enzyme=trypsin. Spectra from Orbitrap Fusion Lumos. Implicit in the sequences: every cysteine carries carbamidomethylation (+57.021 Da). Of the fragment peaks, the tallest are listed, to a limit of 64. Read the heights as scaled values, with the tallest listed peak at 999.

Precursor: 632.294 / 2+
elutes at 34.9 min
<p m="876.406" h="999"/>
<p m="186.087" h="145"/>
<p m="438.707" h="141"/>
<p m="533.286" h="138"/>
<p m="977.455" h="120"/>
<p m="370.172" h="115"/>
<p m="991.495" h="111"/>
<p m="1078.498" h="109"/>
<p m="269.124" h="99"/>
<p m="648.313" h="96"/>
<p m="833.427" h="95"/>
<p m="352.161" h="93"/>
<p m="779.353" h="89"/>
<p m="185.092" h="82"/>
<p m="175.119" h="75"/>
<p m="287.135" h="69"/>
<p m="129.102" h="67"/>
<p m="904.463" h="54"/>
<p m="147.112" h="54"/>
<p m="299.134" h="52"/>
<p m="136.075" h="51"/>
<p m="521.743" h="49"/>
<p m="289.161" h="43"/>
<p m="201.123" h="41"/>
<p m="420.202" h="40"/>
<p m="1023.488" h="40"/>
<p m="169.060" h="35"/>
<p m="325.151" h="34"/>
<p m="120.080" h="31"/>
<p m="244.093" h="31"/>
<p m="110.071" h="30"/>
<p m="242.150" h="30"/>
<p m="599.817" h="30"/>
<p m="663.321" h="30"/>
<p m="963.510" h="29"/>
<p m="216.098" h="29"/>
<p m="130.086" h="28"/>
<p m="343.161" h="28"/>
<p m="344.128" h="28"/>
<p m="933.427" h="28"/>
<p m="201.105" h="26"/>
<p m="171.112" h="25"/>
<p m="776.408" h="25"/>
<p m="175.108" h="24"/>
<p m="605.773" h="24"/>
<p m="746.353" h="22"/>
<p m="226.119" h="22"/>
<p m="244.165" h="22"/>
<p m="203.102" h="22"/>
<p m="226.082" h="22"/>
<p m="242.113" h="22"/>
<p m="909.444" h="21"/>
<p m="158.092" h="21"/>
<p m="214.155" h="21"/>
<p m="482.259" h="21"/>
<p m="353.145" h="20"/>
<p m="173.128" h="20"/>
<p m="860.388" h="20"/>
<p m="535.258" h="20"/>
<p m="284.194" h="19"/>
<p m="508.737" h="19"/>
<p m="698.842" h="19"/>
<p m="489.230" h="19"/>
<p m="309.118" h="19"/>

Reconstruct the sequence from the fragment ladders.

The 2+ precursor ion, m/z 632.294, has neutral mass 1262.573 Da.

y ladder from the C-terminus, baseline water + proton = 19.018:
y1 175.119: +156.101 = R
y2 289.161: +114.042 = N
y3 420.202: +131.041 = M
y4 533.286: +113.084 = L/I
y5 648.313: +115.027 = D
y6 779.353: +131.040 = M
y7 876.406: +97.053 = P
y8 977.455: +101.049 = T
y9 1078.498: +101.043 = T
Beyond the last y ion, up to the whole peptide (MH+): 185.08 = possibly A + N, or G + Q

b ions: N-terminus first, starting mass one proton (1.007):
b2 186.087: +185.080 = possibly A + N, or G + Q
b3 287.135: +101.048 = T

The steps fix (185.080 Da)TTPMDLMNR, where a mass stands for residues that they leave open. Each L may be isoleucine.

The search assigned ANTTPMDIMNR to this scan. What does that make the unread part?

- AN: calculated 185.080, observed 185.080
Total: 1262.575 Da calculated, 1262.573 Da from the precursor.

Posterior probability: 99%
Assignments:
a_2: 158.09
b_2-NH3: 169.06
int(TT-CO): 175.11
y_1: 175.12
int(TT-H2O): 185.09
b_2: 186.09
int(TT): 203.10
int(NT): 216.10
b_3-H2O: 269.12
b_3: 287.14
y_2: 289.16
int(PMD): 344.13
b_4-H2O: 370.17
y_3: 420.20
y_7^2: 438.71
y_8^2: 489.23
y_4: 533.29
y_5: 648.31
y_6: 779.35
y_7: 876.41
y_8: 977.46
y_9: 1078.50